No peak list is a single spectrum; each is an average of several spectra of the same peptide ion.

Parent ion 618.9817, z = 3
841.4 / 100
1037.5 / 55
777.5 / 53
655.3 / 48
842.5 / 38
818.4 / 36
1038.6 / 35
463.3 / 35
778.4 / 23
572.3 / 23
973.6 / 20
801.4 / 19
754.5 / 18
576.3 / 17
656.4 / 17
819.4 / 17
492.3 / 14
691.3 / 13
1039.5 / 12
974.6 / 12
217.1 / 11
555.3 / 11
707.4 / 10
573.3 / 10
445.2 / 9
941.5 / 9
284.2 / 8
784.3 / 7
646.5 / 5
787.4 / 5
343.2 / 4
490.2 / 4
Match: FVTDLNQPVSVYM[Oxidation]TPK 90%
Calculated mass: 1853.9233 Da
Explained intensity: 66%
Organism: Escherichia coli
Residues the ladder does not order: F1-D4, N6-Q7, P8-V9, S10-V11, M13-K16
What each peak is:
445.2: b4-H2O+
463.3: b4+
492.3: y4+
576.3: b5+
655.3: y5+
656.4: y5+ isotope
754.5: y6+ or y13++
801.4: b7-NH3+
818.4: b7+
819.4: b7+ isotope
841.4: y7+
842.5: y7+ isotope
1037.5: y9+
1038.6: y9+ isotope

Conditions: The sample was taken from Escherichia coli. Fragmentation = HCD. The fragment scans are low resolution (about ±0.5 m/z).